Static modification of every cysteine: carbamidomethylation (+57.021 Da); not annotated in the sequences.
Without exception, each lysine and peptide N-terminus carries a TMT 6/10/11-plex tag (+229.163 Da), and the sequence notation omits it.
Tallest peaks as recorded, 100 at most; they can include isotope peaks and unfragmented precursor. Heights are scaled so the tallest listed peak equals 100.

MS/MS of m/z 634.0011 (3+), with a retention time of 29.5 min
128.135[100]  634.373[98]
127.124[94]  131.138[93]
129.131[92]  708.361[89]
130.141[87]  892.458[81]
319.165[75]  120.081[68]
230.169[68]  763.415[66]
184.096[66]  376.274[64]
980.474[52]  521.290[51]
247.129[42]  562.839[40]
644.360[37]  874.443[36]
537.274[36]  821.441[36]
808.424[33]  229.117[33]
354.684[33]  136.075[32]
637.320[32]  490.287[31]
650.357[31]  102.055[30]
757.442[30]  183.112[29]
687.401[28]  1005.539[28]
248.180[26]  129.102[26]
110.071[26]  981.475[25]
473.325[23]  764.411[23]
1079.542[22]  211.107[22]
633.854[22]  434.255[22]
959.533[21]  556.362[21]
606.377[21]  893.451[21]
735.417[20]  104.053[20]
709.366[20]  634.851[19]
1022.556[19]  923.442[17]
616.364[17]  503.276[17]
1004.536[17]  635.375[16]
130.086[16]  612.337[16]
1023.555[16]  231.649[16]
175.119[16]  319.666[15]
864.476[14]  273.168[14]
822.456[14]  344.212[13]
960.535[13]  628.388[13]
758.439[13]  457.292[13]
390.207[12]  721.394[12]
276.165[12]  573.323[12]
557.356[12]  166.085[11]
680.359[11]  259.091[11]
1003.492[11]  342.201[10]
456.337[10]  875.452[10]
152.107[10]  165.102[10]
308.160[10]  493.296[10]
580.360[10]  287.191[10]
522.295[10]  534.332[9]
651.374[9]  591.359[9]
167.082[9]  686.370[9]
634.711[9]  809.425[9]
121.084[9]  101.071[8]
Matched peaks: imm(M) = 104.053, imm(F) = 120.081, imm(F) 13C = 121.084, reporter ion = 127.124, reporter ion = 128.135, reporter ion = 129.131, reporter ion = 130.141, reporter ion = 131.138, y1 = 175.119, tag ion = 230.169, y2 = 276.165, y3 = 390.207, b2 = 490.287, y4 = 537.274, b3-CH4SO = 573.323, b3 = 637.320, b4-CH4SO = 644.360, y5 = 650.357, a4 = 680.359, b4 = 708.361, b4 13C = 709.366, y6 = 721.394, b5-CH4SO = 757.442, b5-CH4SO 13C = 758.439, y7 = 808.424, y7 13C = 809.425, b5 = 821.441, y9 = 980.474, y9 13C = 981.475, y10 = 1079.542
Top hit: M[Oxidation]LM[Oxidation]ALVGDSALFNTR
Reliability: firm
Modifications: oxidation on M1 and oxidation on M3
Elemental formula: C79[13C]4H139N20[15N]O25S2
Calculated monoisotopic mass: 1898.9797 Da
Mass error: +0.9 ppm
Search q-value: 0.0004
Species: Gallus gallus

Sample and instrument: Sample source (organism): Gallus gallus. Bursa ground in liquid nitrogen, TCA/acetone precipitation, SDS lysis, trypsin digestion, TMT labelling and pooling, high-pH reversed-phase fractionation into 6 fractions; nanoLC (EASY-nLC 1000) Q Exactive Plus DDA. Experimental condition: strain: specific-pathogen-free chicken; material: bursa of Fabricius; fraction: 5. The digestion used trypsin. For these measurements the instrument was Q Exactive Plus and fragmentation was done by HCD.